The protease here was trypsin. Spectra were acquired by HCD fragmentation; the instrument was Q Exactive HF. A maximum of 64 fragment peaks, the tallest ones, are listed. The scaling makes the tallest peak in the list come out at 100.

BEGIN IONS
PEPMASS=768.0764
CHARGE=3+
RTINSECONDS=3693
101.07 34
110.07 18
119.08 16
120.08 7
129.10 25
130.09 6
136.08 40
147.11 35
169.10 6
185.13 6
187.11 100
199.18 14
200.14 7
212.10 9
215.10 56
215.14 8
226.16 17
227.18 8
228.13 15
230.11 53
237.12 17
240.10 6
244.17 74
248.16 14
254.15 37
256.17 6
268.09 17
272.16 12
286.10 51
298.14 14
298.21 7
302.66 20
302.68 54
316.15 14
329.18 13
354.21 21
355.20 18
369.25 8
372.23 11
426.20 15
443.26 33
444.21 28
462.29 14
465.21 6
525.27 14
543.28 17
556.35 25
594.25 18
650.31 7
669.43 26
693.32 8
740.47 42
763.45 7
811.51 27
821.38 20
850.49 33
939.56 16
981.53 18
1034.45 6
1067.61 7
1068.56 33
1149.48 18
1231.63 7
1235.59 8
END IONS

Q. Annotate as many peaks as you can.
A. immonium Q 101.07, immonium H 110.07, y1-H2O 129.10, y1-NH3 130.09, y1 147.11, internal-AL 185.13, a2 187.11, internal-LI-CO 199.18, internal-QV-CO 200.14, internal-TQ-H2O 212.10, b2 215.10, y2-H2O 226.16, internal-LI 227.18, internal-QV 228.13, internal-TQ 230.11, y2 244.17, internal-AAL 256.17, b3-H2O 298.14, internal-ALI 298.21, b3 316.15, internal-VTQ 329.18, y3-H2O 354.21, y3-NH3 355.20, internal-AALI 369.25, y3 372.23, b4-H2O 426.20, y4 443.26, b4 444.21, internal-PTHE 465.21, b5-H2O 525.27, b5 543.28, y5 556.35, internal-PTHEE 594.25, y6 669.43, internal-PTHEEV 693.32, y7 740.47, y8 811.51, y9 939.56, y10 1067.61, b11 1235.59

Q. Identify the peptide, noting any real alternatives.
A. DVTQVPTHEEVQQAALIAQPK, 99%

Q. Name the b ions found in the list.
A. b2, b3, b4, b5 and b11.

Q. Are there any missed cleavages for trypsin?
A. None were missed.

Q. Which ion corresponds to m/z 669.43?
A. m/z 669.43, ion y6, the last 6 residues (LIAQPK), charge 1+.